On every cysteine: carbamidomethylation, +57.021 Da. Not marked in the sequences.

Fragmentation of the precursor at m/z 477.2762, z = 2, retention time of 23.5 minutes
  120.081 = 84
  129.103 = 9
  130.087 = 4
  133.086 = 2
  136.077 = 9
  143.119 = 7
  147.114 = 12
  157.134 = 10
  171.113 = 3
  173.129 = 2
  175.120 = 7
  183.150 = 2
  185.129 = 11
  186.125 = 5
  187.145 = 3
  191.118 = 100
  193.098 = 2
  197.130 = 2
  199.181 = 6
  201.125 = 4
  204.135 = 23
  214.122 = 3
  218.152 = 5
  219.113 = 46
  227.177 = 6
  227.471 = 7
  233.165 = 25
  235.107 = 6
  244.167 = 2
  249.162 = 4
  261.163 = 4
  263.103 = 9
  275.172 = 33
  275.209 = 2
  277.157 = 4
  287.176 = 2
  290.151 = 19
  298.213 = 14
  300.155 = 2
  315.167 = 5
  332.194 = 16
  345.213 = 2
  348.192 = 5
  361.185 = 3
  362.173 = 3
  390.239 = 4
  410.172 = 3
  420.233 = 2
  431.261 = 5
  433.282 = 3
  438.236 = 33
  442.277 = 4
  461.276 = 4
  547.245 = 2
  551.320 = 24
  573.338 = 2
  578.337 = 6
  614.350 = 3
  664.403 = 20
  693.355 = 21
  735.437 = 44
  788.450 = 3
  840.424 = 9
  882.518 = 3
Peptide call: AFALLYAGK (confident, 99%)
Modifications: none
Elemental formula: C47H72N10O11
Calculated mass: 952.5382 Da
Mass error: -0.4 ppm
Bonds covered: 8 of 8
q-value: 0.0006
Stretches of unproven order: none
Fragment assignments:
immonium F 120.081
y1-H2O 129.103
y1-NH3 130.087
immonium Y 136.077
y1 147.114
AL-CO internal 157.134
AL internal 185.129
y2-H2O 186.125
a2 191.118
LL-CO internal 199.181
y2 204.135
b2 219.113
LL internal 227.177
YA internal 235.107
LY-CO internal 249.162
y3 275.172
LY internal 277.157
b3 290.151
ALL internal 298.213
LYA internal 348.192
LLY internal 390.239
y4 438.236
ALLY internal 461.276
y5 551.320
y6 664.403
y7 735.437
y8 882.518

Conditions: Proteins were subjected to digestion with trypsin. Instrument used: Q Exactive HF. Fragmentation used: HCD.